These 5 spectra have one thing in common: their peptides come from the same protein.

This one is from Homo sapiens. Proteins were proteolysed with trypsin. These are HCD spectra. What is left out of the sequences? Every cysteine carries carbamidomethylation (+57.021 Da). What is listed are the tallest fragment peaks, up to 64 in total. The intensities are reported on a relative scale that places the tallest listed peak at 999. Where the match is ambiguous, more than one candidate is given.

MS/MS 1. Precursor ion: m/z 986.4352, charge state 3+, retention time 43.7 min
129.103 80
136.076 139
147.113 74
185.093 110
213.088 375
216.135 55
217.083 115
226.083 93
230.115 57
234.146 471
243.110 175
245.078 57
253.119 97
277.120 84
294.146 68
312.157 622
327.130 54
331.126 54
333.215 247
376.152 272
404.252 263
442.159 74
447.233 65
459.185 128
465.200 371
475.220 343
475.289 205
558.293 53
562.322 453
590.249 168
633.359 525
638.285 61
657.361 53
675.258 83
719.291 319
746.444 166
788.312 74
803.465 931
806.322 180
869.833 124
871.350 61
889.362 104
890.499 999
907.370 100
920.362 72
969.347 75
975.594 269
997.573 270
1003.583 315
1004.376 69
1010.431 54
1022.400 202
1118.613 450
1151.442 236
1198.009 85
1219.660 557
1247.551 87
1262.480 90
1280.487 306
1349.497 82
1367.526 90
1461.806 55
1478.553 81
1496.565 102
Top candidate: DPVYDESTDEESENQTDLSGLASAAVSK, 0.98
What each peak is:
129.103 80 y1-H2O
136.076 139 imm Y
147.113 74 y1
185.093 110 a2
213.088 375 b2
216.135 55 y2-H2O
217.083 115 int ES
226.083 93 ?
230.115 57 int QT
234.146 471 y2
243.110 175 int NQ
245.078 57 int DE
253.119 97 ?
277.120 84 ?
294.146 68 b3-H2O
312.157 622 b3
327.130 54 ?
331.126 54 int SEN
333.215 247 y3
376.152 272 ?
404.252 263 y4
442.159 74 ?
447.233 65 ?
459.185 128 int SENQ
465.200 371 ?
475.220 343 b4
475.289 205 y5
558.293 53 ?
562.322 453 y6
590.249 168 b5
633.359 525 y7
638.285 61 ?
657.361 53 ?
675.258 83 ?
719.291 319 b6
746.444 166 y8
788.312 74 b7-H2O
803.465 931 y9
806.322 180 b7
869.833 124 ?
871.350 61 ?
889.362 104 b8-H2O
890.499 999 y10
907.370 100 b8
920.362 72 ?
969.347 75 ?
975.594 269 ?
997.573 270 ?
1003.583 315 y11
1004.376 69 ?
1010.431 54 ?
1022.400 202 b9
1118.613 450 y12
1151.442 236 b10
1198.009 85 ?
1219.660 557 y13
1247.551 87 ?
1262.480 90 b11-H2O
1280.487 306 b11
1349.497 82 b12-H2O
1367.526 90 b12
1461.806 55 ?
1478.553 81 b13-H2O
1496.565 102 b13

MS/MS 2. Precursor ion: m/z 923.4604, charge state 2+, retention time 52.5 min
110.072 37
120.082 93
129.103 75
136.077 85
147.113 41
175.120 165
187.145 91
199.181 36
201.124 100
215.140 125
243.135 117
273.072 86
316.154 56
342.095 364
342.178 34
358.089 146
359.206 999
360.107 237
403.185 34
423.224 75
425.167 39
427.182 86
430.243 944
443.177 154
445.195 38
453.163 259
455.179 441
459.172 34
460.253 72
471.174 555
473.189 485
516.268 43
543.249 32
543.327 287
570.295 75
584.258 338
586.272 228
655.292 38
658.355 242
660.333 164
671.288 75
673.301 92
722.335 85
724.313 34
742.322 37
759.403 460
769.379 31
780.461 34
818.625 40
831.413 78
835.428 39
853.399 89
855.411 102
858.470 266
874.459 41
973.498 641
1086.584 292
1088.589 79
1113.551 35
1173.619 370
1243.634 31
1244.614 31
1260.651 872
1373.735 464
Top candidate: (ac)-DDSIISSLDVTDIAPSR, 0.99
What each peak is:
110.072 37 ?
120.082 93 ?
129.103 75 ?
136.077 85 ?
147.113 41 ?
175.120 165 y1
187.145 91 ?
199.181 36 ?
201.124 100 int SI
215.140 125 ?
243.135 117 ?
273.072 86 b2
316.154 56 int DSI
342.095 364 b3-H2O
342.178 34 y3-NH3
358.089 146 ?
359.206 999 y3
360.107 237 b3
403.185 34 int SSLD
423.224 75 ?
425.167 39 ?
427.182 86 ?
430.243 944 y4
443.177 154 ?
445.195 38 a4
453.163 259 ?
455.179 441 b4-H2O
459.172 34 ?
460.253 72 ?
471.174 555 ?
473.189 485 b4
516.268 43 ?
543.249 32 ?
543.327 287 y5
570.295 75 ?
584.258 338 ?
586.272 228 b5
655.292 38 b6-H2O
658.355 242 y6
660.333 164 ?
671.288 75 ?
673.301 92 b6
722.335 85 ?
724.313 34 ?
742.322 37 b7-H2O
759.403 460 y7
769.379 31 ?
780.461 34 ?
818.625 40 ?
831.413 78 ?
835.428 39 ?
853.399 89 ?
855.411 102 b8-H2O
858.470 266 y8
874.459 41 ?
973.498 641 y9
1086.584 292 y10
1088.589 79 ?
1113.551 35 ?
1173.619 370 y11
1243.634 31 ?
1244.614 31 ?
1260.651 872 y12
1373.735 464 y13

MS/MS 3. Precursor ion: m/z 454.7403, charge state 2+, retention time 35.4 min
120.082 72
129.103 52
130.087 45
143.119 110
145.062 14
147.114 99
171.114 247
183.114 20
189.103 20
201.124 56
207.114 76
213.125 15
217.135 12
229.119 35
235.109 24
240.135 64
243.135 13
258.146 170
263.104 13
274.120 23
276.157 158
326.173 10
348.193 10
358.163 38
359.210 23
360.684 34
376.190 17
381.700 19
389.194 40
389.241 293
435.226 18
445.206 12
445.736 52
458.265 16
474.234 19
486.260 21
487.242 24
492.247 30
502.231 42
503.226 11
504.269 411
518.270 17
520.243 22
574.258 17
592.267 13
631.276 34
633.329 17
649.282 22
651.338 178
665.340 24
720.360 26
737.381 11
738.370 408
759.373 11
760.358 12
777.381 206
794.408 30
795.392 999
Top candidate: LGSFN(deam)LEK, 0.99
What each peak is:
120.082 72 imm F
129.103 52 y1-H2O
130.087 45 y1-NH3
143.119 110 a2
145.062 14 int GS
147.114 99 y1
171.114 247 b2
183.114 20 ?
189.103 20 ?
201.124 56 int N(deam)L-CO
207.114 76 int SF-CO
213.125 15 ?
217.135 12 ?
229.119 35 int N(deam)L
235.109 24 int SF
240.135 64 b3-H2O
243.135 13 int LE
258.146 170 b3
263.104 13 int FN(deam)
274.120 23 ?
276.157 158 y2
326.173 10 y5 2+
348.193 10 ?
358.163 38 int N(deam)LE
359.210 23 ?
360.684 34 y6-H2O 2+
376.190 17 int FN(deam)L
381.700 19 ?
389.194 40 y7-H2O 2+
389.241 293 y3
435.226 18 ?
445.206 12 ?
445.736 52 precursor-H2O 2+
458.265 16 ?
474.234 19 ?
486.260 21 y4-H2O
487.242 24 y4-NH3
492.247 30 a5
502.231 42 b5-H2O
503.226 11 ?
504.269 411 y4
518.270 17 ?
520.243 22 b5
574.258 17 ?
592.267 13 ?
631.276 34 ?
633.329 17 b6
649.282 22 ?
651.338 178 y5
665.340 24 ?
720.360 26 y6-H2O
737.381 11 ?
738.370 408 y6
759.373 11 ?
760.358 12 ?
777.381 206 y7-H2O
794.408 30 ?
795.392 999 y7

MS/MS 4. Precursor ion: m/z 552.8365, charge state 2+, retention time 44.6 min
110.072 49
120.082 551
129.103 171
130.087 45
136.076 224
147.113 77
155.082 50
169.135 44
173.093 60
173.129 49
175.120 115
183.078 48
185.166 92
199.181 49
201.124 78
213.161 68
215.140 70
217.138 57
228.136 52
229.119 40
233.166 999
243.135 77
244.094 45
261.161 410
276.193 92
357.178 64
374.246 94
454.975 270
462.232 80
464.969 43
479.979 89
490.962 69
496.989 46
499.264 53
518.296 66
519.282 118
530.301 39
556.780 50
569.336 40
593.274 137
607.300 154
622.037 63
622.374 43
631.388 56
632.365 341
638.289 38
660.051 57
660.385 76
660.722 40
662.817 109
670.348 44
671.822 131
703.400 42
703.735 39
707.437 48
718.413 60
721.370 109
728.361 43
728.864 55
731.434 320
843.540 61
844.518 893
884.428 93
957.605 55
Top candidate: FILVLN(deam)EKK, 0.99
What each peak is:
110.072 49 ?
120.082 551 imm F
129.103 171 y1-H2O
130.087 45 y1-NH3
136.076 224 ?
147.113 77 y1
155.082 50 ?
169.135 44 ?
173.093 60 ?
173.129 49 ?
175.120 115 ?
183.078 48 ?
185.166 92 int LV-CO
199.181 49 ?
201.124 78 int LN(deam)-CO
213.161 68 int LV
215.140 70 ?
217.138 57 ?
228.136 52 ?
229.119 40 int LN(deam)
233.166 999 a2
243.135 77 ?
244.094 45 ?
261.161 410 b2
276.193 92 ?
357.178 64 ?
374.246 94 b3
454.975 270 ?
462.232 80 ?
464.969 43 ?
479.979 89 ?
490.962 69 ?
496.989 46 ?
499.264 53 ?
518.296 66 ?
519.282 118 y4
530.301 39 ?
556.780 50 ?
569.336 40 ?
593.274 137 ?
607.300 154 ?
622.037 63 ?
622.374 43 ?
631.388 56 ?
632.365 341 y5
638.289 38 ?
660.051 57 ?
660.385 76 ?
660.722 40 ?
662.817 109 ?
670.348 44 ?
671.822 131 ?
703.400 42 ?
703.735 39 ?
707.437 48 ?
718.413 60 ?
721.370 109 ?
728.361 43 ?
728.864 55 ?
731.434 320 y6
843.540 61 ?
844.518 893 y7
884.428 93 ?
957.605 55 y8

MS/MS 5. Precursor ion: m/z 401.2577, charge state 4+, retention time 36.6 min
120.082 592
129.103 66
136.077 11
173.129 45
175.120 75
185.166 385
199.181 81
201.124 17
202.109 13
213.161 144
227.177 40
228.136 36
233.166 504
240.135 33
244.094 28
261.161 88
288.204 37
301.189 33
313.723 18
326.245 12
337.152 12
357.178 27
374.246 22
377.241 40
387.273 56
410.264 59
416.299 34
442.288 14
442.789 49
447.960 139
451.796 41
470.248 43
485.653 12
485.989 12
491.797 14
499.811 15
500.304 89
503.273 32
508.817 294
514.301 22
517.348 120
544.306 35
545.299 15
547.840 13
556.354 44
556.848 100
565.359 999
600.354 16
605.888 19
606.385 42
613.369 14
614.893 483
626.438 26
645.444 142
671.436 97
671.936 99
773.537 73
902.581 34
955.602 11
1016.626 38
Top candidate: FILVLNEKKTKIR, 0.99
What each peak is:
120.082 592 imm F
129.103 66 ?
136.077 11 ?
173.129 45 ?
175.120 75 y1
185.166 385 int LV-CO
199.181 81 int IL-CO
201.124 17 ?
202.109 13 ?
213.161 144 int LV
227.177 40 int IL
228.136 36 int LN
233.166 504 a2
240.135 33 ?
244.094 28 int NE
261.161 88 b2
288.204 37 y2
301.189 33 ?
313.723 18 ?
326.245 12 int ILV
337.152 12 ?
357.178 27 int LNE
374.246 22 b3
377.241 40 y9 3+
387.273 56 y6 2+
410.264 59 y10 3+
416.299 34 y3
442.288 14 ?
442.789 49 y7-H2O 2+
447.960 139 y11 3+
451.796 41 y7 2+
470.248 43 ?
485.653 12 y12 3+
485.989 12 y12 3+ iso1
491.797 14 ?
499.811 15 y8-H2O 2+
500.304 89 y8-NH3 2+
503.273 32 ?
508.817 294 y8 2+
514.301 22 ?
517.348 120 y4
544.306 35 ?
545.299 15 ?
547.840 13 ?
556.354 44 y9-H2O 2+
556.848 100 y9-NH3 2+
565.359 999 y9 2+
600.354 16 ?
605.888 19 y10-H2O 2+
606.385 42 y10-NH3 2+
613.369 14 ?
614.893 483 y10 2+
626.438 26 ?
645.444 142 y5
671.436 97 y11 2+
671.936 99 y11 2+ iso1
773.537 73 y6
902.581 34 y7
955.602 11 ?
1016.626 38 y8

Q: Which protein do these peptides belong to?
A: DNA repair protein XRCC4 (XRCC4, Q13426).

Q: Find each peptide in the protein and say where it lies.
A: LGSFNLEK (108-115), FILVLNEKK (180-188), FILVLNEKKTKIR (180-192), DPVYDESTDEESENQTDLSGLASAAVSK (226-253), DDSIISSLDVTDIAPSR (254-270).

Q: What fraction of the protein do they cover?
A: Coverage = 66/336 residues = 20%.